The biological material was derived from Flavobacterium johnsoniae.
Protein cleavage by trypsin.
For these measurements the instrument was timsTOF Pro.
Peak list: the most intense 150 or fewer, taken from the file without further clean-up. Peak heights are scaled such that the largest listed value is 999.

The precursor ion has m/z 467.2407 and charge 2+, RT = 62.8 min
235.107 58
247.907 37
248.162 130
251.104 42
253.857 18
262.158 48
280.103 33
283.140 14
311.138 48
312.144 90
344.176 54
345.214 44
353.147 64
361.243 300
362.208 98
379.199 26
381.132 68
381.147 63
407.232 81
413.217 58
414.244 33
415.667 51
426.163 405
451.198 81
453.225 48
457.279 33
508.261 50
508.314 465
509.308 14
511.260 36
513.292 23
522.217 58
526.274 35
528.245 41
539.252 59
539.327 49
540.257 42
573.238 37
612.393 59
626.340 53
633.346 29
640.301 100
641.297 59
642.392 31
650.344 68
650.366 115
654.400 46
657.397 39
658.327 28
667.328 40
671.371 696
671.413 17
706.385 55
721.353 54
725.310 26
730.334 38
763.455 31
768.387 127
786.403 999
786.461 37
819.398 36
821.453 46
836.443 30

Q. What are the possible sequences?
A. FDYFITK
Est. probability: 98%
Not ruled out: n/a

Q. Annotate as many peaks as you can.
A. 235.107 = a(2)+, 248.162 = y(2)+, 311.138 = int YF, 361.243 = y(3)+, 362.208 = int FIT, 426.163 = b(3)+, 508.314 = y(4)+, 539.252 = int DYFI, 540.257 = int DYFI iso1, 573.238 = b(4)+, 671.371 = y(5)+, 768.387 = y(6)-H2O+, 786.403 = y(6)+